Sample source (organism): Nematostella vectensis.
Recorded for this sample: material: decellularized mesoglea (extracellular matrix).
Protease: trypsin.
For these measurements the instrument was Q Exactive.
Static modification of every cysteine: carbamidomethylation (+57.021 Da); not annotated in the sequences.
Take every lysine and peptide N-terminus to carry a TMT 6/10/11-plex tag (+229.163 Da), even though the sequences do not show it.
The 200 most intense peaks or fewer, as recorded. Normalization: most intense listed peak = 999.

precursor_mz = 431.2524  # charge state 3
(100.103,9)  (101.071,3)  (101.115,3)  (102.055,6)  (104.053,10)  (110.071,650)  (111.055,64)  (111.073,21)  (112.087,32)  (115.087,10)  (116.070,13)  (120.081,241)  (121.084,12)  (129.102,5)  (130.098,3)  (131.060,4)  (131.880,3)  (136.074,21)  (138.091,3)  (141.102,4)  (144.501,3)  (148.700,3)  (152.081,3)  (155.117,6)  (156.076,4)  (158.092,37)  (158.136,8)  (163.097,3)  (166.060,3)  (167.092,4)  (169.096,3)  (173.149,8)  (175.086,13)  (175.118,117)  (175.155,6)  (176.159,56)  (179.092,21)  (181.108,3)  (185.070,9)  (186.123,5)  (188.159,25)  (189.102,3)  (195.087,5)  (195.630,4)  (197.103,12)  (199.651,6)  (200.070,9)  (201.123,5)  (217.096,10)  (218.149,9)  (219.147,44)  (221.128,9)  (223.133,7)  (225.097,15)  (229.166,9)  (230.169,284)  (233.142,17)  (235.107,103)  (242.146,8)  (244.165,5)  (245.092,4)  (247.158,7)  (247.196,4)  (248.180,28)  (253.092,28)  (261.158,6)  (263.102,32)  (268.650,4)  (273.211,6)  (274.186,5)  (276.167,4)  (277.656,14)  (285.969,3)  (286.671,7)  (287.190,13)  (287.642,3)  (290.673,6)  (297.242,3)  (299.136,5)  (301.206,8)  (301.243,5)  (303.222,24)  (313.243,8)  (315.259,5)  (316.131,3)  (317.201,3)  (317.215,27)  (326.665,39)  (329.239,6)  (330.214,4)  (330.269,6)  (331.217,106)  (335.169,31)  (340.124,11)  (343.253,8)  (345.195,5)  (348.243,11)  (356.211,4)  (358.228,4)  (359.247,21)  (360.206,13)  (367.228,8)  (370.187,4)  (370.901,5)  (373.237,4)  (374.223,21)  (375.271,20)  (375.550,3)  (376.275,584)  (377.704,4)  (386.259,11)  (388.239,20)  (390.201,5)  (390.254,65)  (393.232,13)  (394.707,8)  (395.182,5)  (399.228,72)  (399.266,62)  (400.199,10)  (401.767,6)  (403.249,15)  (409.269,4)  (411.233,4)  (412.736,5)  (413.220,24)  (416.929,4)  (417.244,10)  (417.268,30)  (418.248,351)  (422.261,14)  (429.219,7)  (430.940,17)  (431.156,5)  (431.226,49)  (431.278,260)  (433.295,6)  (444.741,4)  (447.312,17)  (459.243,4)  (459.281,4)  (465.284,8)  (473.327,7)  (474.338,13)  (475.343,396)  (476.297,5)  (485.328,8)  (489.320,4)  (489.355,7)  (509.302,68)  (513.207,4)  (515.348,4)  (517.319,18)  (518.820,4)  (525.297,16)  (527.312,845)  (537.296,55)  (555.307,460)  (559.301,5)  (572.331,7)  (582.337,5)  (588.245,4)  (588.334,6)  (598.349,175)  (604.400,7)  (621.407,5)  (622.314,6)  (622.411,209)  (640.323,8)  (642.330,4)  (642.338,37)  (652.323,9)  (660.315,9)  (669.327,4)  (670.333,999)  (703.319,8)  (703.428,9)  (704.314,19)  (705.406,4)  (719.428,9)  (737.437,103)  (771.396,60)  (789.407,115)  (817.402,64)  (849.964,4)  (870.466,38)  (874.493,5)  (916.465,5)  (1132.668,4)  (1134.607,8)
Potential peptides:
- TSHDFVK 99%
Formula: C53[13C]8H96N12[15N]2O16 | Error: +1.2 ppm | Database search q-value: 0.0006 | Protein: FHIP family protein v1g243165 (v1g243165, A7S6A1) | Protein positions: 485-491 | Protein's organism: Nematostella vectensis | Neutral mass: 1290.735 Da
What each peak is: y1 at 376.275, y2 at 475.343, y3 at 622.411, y4 at 737.437, y5 at 874.493, b1 at 331.217, b2 at 418.248, b3 at 555.307, b4 at 670.333, b5 at 817.402, b6 at 916.465, y1-NH3 at 359.247, y3-H2O at 604.400, y4-H2O at 719.428, b3-H2O at 537.296, b4-H2O at 652.323, b4-H2O++ at 326.665, b5-H2O++ at 400.199, a1 at 303.222, a2 at 390.254, a3 at 527.312, a4 at 642.338, a5 at 789.407, int(SH-CO) at 197.103, int(SH) at 225.097, int(DF-CO) at 235.107, int(HD) at 253.092, int(DF) at 263.102, int(SHD) at 340.124, imm(H) at 110.071, imm(F) at 120.081, whole tag at 230.169, imm(H) 13C at 111.073, imm(F) 13C at 121.084